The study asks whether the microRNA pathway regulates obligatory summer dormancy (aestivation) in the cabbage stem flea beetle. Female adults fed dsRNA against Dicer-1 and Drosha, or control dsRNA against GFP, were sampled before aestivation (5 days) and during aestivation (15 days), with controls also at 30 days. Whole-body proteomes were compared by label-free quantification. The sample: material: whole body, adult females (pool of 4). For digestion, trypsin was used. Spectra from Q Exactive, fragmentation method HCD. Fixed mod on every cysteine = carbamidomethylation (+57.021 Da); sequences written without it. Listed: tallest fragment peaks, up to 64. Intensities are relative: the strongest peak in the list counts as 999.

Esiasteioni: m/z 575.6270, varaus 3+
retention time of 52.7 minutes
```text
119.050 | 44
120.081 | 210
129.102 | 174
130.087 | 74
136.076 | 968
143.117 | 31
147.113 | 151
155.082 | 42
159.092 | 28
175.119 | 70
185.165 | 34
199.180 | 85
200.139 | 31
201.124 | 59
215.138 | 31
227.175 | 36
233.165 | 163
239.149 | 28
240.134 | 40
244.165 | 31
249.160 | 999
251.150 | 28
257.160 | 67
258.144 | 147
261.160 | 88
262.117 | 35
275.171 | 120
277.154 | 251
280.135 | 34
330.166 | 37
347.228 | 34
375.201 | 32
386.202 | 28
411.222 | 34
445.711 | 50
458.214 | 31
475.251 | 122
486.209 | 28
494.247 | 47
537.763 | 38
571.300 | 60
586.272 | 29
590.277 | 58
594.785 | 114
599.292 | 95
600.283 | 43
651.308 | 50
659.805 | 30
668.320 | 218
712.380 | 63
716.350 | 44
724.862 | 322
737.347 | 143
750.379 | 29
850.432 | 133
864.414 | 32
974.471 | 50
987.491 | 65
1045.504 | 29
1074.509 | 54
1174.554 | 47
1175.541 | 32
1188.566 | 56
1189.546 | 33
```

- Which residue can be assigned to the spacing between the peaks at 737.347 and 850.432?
  The gap is 113.085, which matches leucine or isoleucine (L/I), residue mass 113.084.

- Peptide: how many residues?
  A total of 14 residues.

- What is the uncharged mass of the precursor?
  Neutral mass = 3 × (m/z − 1.00728) = 1723.859 Da.

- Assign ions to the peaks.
  y1 147.11, y2 275.17, y4 475.25, y5 590.28, y6 737.35, y7 850.43, y8 987.49, y8^2 494.25, y9^2 537.76, y10 1188.57, y10^2 594.79, y11^2 668.32, y12^2 724.86, b2 277.15, y1-H2O 129.10, y1-NH3 130.09, y2-H2O 257.16, y2-NH3 258.14, y3-H2O 386.20, y10-NH3^2 586.27, y11-NH3^2 659.81, y12-NH3^2 716.35, a2 249.16, internal II-CO 199.18, internal II 227.18, internal IF-CO 233.17, internal HL 251.15, internal IF 261.16, internal FN 262.12, internal IFN 375.20, internal FNSH 486.21, immonium F 120.08, immonium Y 136.08

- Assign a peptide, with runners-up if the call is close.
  {"YIIFNSHLFDAEQK": "confident"}

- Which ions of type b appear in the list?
  b2.

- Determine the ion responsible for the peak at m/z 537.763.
  It is y9^2 at m/z 537.763: the last 9 residues (SHLFDAEQK), charge 2+.

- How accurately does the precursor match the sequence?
  Taking 575.6263 as the calculated m/z, the error equals +1.3 ppm.

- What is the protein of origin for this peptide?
  Mitochondrial ribosomal protein L37 (PSYICH_LOCUS8006, A0A9P0CVY5), residues 132 to 145.